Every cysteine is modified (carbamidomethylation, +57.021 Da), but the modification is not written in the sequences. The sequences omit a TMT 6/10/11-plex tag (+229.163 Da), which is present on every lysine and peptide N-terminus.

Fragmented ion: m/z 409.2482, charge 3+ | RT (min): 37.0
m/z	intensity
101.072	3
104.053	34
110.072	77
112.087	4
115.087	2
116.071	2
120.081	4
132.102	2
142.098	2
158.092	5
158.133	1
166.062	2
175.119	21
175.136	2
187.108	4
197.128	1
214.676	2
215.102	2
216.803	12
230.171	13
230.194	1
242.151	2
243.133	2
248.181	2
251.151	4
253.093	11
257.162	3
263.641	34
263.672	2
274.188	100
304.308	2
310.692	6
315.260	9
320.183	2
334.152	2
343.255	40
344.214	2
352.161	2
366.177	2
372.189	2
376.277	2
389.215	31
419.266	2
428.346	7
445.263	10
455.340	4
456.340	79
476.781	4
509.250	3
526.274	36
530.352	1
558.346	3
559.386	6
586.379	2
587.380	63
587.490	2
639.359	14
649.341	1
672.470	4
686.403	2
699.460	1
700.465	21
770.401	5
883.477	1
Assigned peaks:
ion	m/z
y1 +R	175.119
y2 +V	274.188
y3 +D	389.215
y4 +H	526.274
y4²⁺	263.641
y5 +L	639.359
y5²⁺	320.183
y6 +M	770.401
y7 +I	883.477
b1 +L	343.255
b2 +I	456.340
b3 +M	587.380
b4 +L	700.465
b5²⁺ +H	419.266
b6²⁺ +D	476.781
y1-NH3	158.092
y2-NH3	257.162
y3-NH3	372.189
y4-NH3	509.250
a1	315.260
a2	428.346
a3	559.386
a4	672.470
internal-DV-CO	187.108
internal-DV	215.102
internal-LH	251.151
internal-HD	253.093
internal-HDV	352.161
internal-LHD	366.177
M immonium	104.053
H immonium	110.072
R-NH3 immonium	112.087
cleaved tag	230.171
Possible peptides:
1) LIMLHDVR [near certain]
PTMs: only the fixed ones; Elemental formula: C52[13C]4H97N14[15N]O13S; Mass error: +1.0 ppm; Matched intensity: 89%; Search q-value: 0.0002; Protein: Trafficking protein particle complex subunit 2B (Trappc2b, D3ZVF4); Observed mass: 1224.723 Da

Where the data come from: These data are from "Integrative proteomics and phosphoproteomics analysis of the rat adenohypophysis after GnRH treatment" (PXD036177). The sample comes from Rattus norvegicus. Sample conditions: material: adenohypophysis; multiplexed conditions: negative control and GnRH (gonadorelin) treated. enzyme=trypsin. Setup: Q Exactive HF, HCD.